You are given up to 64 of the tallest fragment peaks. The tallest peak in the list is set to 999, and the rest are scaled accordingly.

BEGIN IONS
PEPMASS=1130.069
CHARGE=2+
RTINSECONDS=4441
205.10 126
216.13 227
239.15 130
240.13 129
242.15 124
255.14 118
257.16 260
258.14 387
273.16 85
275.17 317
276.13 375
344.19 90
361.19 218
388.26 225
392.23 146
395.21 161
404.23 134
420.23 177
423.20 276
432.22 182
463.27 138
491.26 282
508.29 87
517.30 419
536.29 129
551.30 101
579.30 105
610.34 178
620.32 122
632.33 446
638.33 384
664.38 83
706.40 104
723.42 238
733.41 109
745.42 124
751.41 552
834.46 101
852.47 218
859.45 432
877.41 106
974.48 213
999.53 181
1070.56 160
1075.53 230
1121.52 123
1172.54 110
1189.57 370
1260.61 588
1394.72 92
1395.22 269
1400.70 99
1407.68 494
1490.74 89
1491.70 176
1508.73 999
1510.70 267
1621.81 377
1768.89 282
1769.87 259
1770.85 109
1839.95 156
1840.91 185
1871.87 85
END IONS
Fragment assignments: 205.10: int GF; 216.13: b2; 242.15: int IQ; 255.14: b3-H2O; 257.16: y2-H2O; 258.14: y2-NH3; 273.16: b3; 275.17: y2; 276.13: int GFA; 388.26: y3; 392.23: a4; 404.23: int KGFA; 420.23: b4; 423.20: int GFAF; 463.27: a5; 491.26: b5; 517.30: y4; 610.34: a6; 620.32: b6-H2O; 632.33: y5; 638.33: b6; 723.42: a7; 733.41: b7-H2O; 745.42: y6; 751.41: b7; 834.46: b8-H2O; 852.47: b8; 859.45: y7; 974.48: y8; 999.53: b9; 1070.56: b10; 1075.53: y9; 1172.54: y10-NH3; 1189.57: y10; 1260.61: y11; 1400.70: b13; 1407.68: y12; 1491.70: y13-NH3; 1508.73: y13; 1621.81: y14; 1768.89: y15; 1871.87: b17
Shortlist:
* SKGFAFITFANTDNIDEIQK (very high, 99%)
Calculated monoisotopic mass: 2258.1219 Da
Matched intensity: 78%
Bonds covered: 17 of 19
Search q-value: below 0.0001
From protein: RRM domain-containing protein (DPMN_128758, A0A9D4H026)
Protein positions: 61-80
Protein's organism: Dreissena polymorpha
Precursor neutral mass: 2258.123 Da

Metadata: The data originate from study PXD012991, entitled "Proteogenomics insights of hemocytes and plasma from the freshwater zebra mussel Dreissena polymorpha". Sample organism: Dreissena polymorpha. Protease used: trypsin. Run on Q Exactive.